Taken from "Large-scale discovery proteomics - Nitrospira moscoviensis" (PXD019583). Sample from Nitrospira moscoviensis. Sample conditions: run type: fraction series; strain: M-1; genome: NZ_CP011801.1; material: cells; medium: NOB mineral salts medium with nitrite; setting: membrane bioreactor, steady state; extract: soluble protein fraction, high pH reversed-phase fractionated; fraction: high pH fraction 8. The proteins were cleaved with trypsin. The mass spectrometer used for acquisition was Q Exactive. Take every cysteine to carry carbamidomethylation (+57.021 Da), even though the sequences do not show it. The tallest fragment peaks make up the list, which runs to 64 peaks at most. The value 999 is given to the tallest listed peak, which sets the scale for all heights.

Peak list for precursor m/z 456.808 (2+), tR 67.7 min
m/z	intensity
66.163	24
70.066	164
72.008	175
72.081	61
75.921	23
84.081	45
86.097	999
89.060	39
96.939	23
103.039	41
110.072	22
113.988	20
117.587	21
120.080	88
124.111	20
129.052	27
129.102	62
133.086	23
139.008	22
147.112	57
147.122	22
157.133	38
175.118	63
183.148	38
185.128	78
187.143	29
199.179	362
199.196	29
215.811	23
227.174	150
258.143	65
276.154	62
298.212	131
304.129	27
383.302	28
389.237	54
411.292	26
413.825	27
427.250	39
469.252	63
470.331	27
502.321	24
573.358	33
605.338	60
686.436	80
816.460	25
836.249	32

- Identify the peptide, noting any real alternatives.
  LLLALIEK
Match probability: 99%
Next best: nothing close

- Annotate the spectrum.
  Imm-K-NH3	84.081
Imm-L/I	86.097
y1-H2O+	129.102
y1+	147.112
internal LA-CO	157.133
internal LA	185.128
a2+	199.179
b2+	227.174
y2-H2O+	258.143
y2+	276.154
internal LLA	298.212
a4+	383.302
y3+	389.237
b4+	411.292
internal ALIE	427.250
y4+	502.321
y5+	573.358
y6+	686.436